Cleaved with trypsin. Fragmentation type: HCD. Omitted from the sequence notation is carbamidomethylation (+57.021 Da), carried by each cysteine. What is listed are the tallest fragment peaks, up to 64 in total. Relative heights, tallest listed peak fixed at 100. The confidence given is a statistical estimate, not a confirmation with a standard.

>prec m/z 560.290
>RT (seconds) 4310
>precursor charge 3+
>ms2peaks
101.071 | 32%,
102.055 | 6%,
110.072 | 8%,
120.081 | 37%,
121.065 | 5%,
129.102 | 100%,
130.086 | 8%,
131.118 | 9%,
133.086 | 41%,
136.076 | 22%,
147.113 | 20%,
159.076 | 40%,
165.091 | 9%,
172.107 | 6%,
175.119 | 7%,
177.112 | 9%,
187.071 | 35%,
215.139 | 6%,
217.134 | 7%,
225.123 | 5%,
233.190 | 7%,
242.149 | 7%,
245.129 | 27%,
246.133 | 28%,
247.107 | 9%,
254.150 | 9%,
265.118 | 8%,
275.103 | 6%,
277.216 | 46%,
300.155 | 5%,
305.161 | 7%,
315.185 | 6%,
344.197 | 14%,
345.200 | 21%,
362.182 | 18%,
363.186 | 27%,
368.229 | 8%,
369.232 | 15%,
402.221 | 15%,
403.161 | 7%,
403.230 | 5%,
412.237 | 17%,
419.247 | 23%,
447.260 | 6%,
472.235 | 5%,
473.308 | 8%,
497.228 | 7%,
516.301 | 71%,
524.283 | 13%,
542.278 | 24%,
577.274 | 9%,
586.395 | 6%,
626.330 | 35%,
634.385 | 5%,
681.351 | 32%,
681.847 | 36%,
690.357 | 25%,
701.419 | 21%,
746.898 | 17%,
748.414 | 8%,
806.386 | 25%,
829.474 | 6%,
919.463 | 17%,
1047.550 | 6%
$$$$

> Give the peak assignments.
{"y1 +K": 147.113, "y5": 577.274, "y7 +TQ": 806.386, "y8 +I": 919.463, "y9 +K": 1047.550, "y9++": 524.283, "y11++ +GF": 626.330, "y12++ +Q": 690.357, "y13++ +L": 746.898, "b2 +DA": 187.071, "b3 +L": 300.155, "y1-H2O": 129.102, "y1-NH3": 130.086, "y12-H2O++": 681.351, "y12-NH3++": 681.847, "a2": 159.076, "Imm-Q": 101.071, "Imm-F": 120.081}

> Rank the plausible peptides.
DALQGFKITQNNAMK (prob. 99%)

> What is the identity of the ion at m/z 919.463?
For m/z 919.463, the assignment is y8: the last 8 residues (ITQNNAMK), charge 1+.

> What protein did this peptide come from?
U1 small nuclear ribonucleoprotein A (SNRPA, P09012), residues 262 to 276.

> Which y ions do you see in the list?
y1, y5, y7, y8, y9, y11, y12 and y13.

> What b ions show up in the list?
b2 and b3.